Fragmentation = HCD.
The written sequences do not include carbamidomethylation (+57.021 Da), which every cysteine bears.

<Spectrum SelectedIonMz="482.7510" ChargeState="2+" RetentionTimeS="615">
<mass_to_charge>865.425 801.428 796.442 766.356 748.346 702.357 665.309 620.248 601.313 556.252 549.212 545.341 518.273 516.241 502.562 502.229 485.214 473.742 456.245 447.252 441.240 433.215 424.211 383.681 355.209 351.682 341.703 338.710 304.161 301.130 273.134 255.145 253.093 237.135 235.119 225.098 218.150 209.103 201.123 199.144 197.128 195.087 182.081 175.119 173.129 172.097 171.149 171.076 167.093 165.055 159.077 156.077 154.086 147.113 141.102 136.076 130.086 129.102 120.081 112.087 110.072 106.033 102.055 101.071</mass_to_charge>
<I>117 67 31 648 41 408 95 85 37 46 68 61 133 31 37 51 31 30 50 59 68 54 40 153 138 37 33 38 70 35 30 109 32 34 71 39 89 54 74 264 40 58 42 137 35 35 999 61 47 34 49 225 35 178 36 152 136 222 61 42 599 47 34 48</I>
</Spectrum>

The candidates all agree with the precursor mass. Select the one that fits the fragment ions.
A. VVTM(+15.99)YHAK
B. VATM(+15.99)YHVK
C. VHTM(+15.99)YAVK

Option: A; peptide: VVTM(+15.99)YHAK. Series b and y, matched ions: 10 for A, 3 for B and 5 for C.

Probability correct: 99%
Identified fragments: 110.072 -> immonium H; 129.102 -> y1-H2O+; 130.086 -> y1-NH3+; 136.076 -> immonium Y; 147.113 -> y1+; 171.149 -> a2+; 199.144 -> b2+; 201.123 -> y2-NH3+; 209.103 -> int HA; 218.150 -> y2+; 273.134 -> int YH-CO; 301.130 -> int YH; 351.682 -> y6-CH4SO++; 355.209 -> y3+; 383.681 -> y6++; 424.211 -> y7-H2O++; 433.215 -> y7++; 473.742 -> parent-H2O++; 518.273 -> y4+; 549.212 -> int TM(+15.99)YH; 601.313 -> y5-CH4SO+; 665.309 -> y5+; 702.357 -> y6-CH4SO+; 748.346 -> y6-H2O+; 766.356 -> y6+; 801.428 -> y7-CH4SO+; 865.425 -> y7+